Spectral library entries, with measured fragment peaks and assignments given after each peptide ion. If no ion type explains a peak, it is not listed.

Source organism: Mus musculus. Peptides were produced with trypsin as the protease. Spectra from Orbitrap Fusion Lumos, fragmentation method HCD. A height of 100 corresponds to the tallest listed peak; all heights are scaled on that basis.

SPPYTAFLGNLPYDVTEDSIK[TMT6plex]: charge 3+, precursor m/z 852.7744
<peaks>
* 120.081 -> 10 = imm. F
* 136.076 -> 10 = imm. Y
* 157.097 -> 11 = a2
* 185.092 -> 8 = b2
* 203.102 -> 6 = TE-CO internal
* 213.087 -> 4 = TE-H2O internal
* 230.170 -> 22 = cleaved tag
* 231.097 -> 7 = TE internal
* 233.128 -> 22 = PY-CO internal
* 261.123 -> 11 = PY internal
* 264.134 -> 4 = b3-H2O
* 285.156 -> 5 = LGN internal
* 358.176 -> 10 = PPY internal
* 376.150 -> 67 = PYD internal
* 376.276 -> 100 = y1
* 459.224 -> 8 = PPYT internal
* 475.219 -> 7 = PYDV internal
* 489.360 -> 28 = y2
* 530.261 -> 7 = PPYTA internal
* 576.392 -> 57 = y3
* 599.283 -> 9 = b6-H2O
* 617.293 -> 11 = b6
* 677.329 -> 8 = PPYTAF internal
* 691.418 -> 47 = y4
* 746.350 -> 7 = b7-H2O
* 764.361 -> 15 = b7
* 802.451 -> 7 = y5-H2O
* 820.461 -> 31 = y5
* 859.435 -> 6 = b8-H2O
* 877.445 -> 11 = b8
* 903.498 -> 5 = y6-H2O
* 916.456 -> 5 = b9-H2O
* 921.508 -> 48 = y6
* 934.467 -> 5 = b9
* 1020.576 -> 9 = y7
* 1030.501 -> 6 = b10-H2O
* 1031.488 -> 5 = b10-NH3
* 1048.510 -> 11 = b10
* 1135.604 -> 10 = y8
* 1143.583 -> 6 = b11-H2O
* 1144.575 -> 7 = b11-NH3
* 1161.593 -> 14 = b11
* 1298.667 -> 5 = y9
* 1395.720 -> 10 = y10
</peaks>
Confidence: 0.99

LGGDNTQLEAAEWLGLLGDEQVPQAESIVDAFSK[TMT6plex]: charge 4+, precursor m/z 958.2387
<peaks>
* 120.081 -> 7 = imm. F
* 159.092 -> 77 = imm. W
* 198.124 -> 6 = PQ-CO internal
* 201.087 -> 6 = EA internal
* 226.119 -> 39 = PQ internal
* 230.170 -> 22 = cleaved tag
* 240.098 -> 8 = EQ-H2O internal
* 245.077 -> 6 = DE internal
* 258.109 -> 12 = EQ internal
* 286.140 -> 9 = LGD internal
* 297.156 -> 30 = PQA internal
* 302.098 -> 8 = GDE internal
* 357.193 -> 8 = WLG internal
* 373.136 -> 8 = DEQ internal
* 376.276 -> 57 = y1
* 426.199 -> 41 = PQAE internal
* 430.157 -> 8 = GDEQ internal
* 463.308 -> 100 = y2
* 513.231 -> 17 = PQAES internal
* 541.226 -> 7 = b6-NH3
* 610.377 -> 83 = y3
* 626.315 -> 6 = PQAESI internal
* 668.300 -> 8 = b7-H2O
* 669.286 -> 9 = b7-NH3
* 681.414 -> 65 = y4
* 686.311 -> 11 = b7
* 760.912 -> 10 = y12++
* 761.413 -> 10 = y12++ M+1
* 782.370 -> 11 = b8-NH3
* 796.440 -> 82 = y5
* 799.395 -> 9 = b8
* 895.509 -> 70 = y6
* 911.417 -> 7 = b9-NH3
* 928.437 -> 13 = b9
* 982.455 -> 8 = b10-NH3
* 999.475 -> 16 = b10
* 1008.592 -> 12 = y7
* 1053.491 -> 9 = b11-NH3
* 1070.511 -> 14 = b11
* 1095.624 -> 21 = y8
* 1181.542 -> 11 = b12-H2O
* 1182.535 -> 14 = b12-NH3
* 1199.553 -> 57 = b12
* 1224.668 -> 13 = y9
* 1295.704 -> 17 = y10
* 1368.618 -> 8 = b13-NH3
* 1385.632 -> 13 = b13
* 1502.806 -> 6 = y12-H2O
* 1520.815 -> 43 = y12
* 1521.817 -> 44 = y12 M+1
* 1555.736 -> 7 = b15
* 1556.740 -> 8 = b15 M+1
</peaks>
Confidence: 0.99

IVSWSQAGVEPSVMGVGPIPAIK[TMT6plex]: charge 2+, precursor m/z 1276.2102
<peaks>
* 155.081 -> 1 = GP internal
* 159.091 -> 8 = imm. W
* 169.097 -> 2 = PA internal
* 185.165 -> 3 = a2
* 200.103 -> 2 = QA internal
* 213.160 -> 4 = b2
* 216.098 -> 4 = SQ internal
* 230.170 -> 8 = cleaved tag
* 246.123 -> 5 = SW-CO internal
* 256.108 -> 2 = SW-H2O internal
* 266.150 -> 3 = PSV-H2O internal
* 268.165 -> 1 = GPI internal
* 274.118 -> 9 = SW internal
* 282.181 -> 4 = b3-H2O
* 284.160 -> 3 = PSV internal
* 287.135 -> 3 = SQA internal
* 300.192 -> 4 = b3
* 311.171 -> 3 = GVGP internal
* 344.156 -> 2 = SQAG internal
* 376.276 -> 27 = y1
* 402.177 -> 2 = WSQ internal
* 415.201 -> 1 = PSVM internal
* 472.223 -> 2 = PSVMG internal
* 489.210 -> 1 = SWSQ internal
* 489.360 -> 13 = y2
* 555.294 -> 2 = b5-H2O
* 560.397 -> 3 = y3
* 571.291 -> 2 = PSVMGV internal
* 657.450 -> 100 = y4
* 770.533 -> 2 = y5
* 867.586 -> 10 = y6
* 924.608 -> 28 = y7
* 1023.675 -> 3 = y8
* 1080.698 -> 10 = y9
* 1211.738 -> 6 = y10
* 1494.890 -> 8 = y13
* 1495.893 -> 11 = y13 M+1
</peaks>
Confidence: 0.99

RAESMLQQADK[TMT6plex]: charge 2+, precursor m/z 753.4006
<peaks>
* 211.119 -> 8 = b2-NH3
* 230.170 -> 55 = cleaved tag
* 329.193 -> 9 = a3
* 357.188 -> 12 = b3
* 376.275 -> 71 = y1
* 491.303 -> 10 = y2
* 558.234 -> 7 = b5-NH3
* 562.338 -> 14 = y3
* 660.350 -> 7 = a6
* 688.344 -> 8 = b6
* 690.396 -> 9 = y4
* 744.396 -> 9 = prec-H2O++
* 744.887 -> 90 = prec-NH3++
* 799.372 -> 7 = b7-NH3
* 801.430 -> 10 = y5-NH3
* 818.457 -> 13 = y5
* 931.543 -> 8 = y6
* 987.502 -> 9 = a9
* 1015.498 -> 10 = b9
* 1062.579 -> 6 = y7
* 1113.498 -> 35 = b10-NH3
* 1130.524 -> 100 = b10
* 1149.617 -> 9 = y8
* 1278.653 -> 6 = y9
</peaks>
Confidence: 0.99

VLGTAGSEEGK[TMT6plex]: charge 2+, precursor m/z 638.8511
<peaks>
* 141.066 -> 4 = GT-H2O internal
* 145.097 -> 2 = TA-CO internal
* 159.076 -> 5 = GT internal
* 171.113 -> 3 = LG internal
* 173.092 -> 3 = TA internal
* 185.165 -> 35 = a2
* 212.103 -> 9 = GTA-H2O internal
* 213.160 -> 20 = b2
* 217.082 -> 2 = SE internal
* 230.114 -> 3 = GTA internal
* 230.170 -> 12 = cleaved tag
* 254.150 -> 8 = LGT-H2O internal
* 270.181 -> 8 = b3
* 272.161 -> 5 = LGT internal
* 287.135 -> 2 = GTAG internal
* 343.198 -> 2 = LGTA internal
* 353.218 -> 4 = b4-H2O
* 371.229 -> 3 = b4
* 376.276 -> 13 = y1
* 409.216 -> 2 = y6-H2O++
* 424.256 -> 2 = b5-H2O
* 433.297 -> 58 = y2
* 523.769 -> 2 = y9-H2O++
* 544.330 -> 7 = y3-H2O
* 562.340 -> 54 = y3
* 673.372 -> 8 = y4-H2O
* 691.382 -> 37 = y4
* 760.403 -> 4 = y5-H2O
* 778.414 -> 35 = y5
* 817.425 -> 10 = y6-H2O
* 835.436 -> 100 = y6
* 888.462 -> 5 = y7-H2O
* 906.473 -> 50 = y7
* 1007.520 -> 8 = y8
* 1046.532 -> 9 = y9-H2O
* 1064.541 -> 44 = y9
* 1177.623 -> 2 = y10
</peaks>
Confidence: 0.99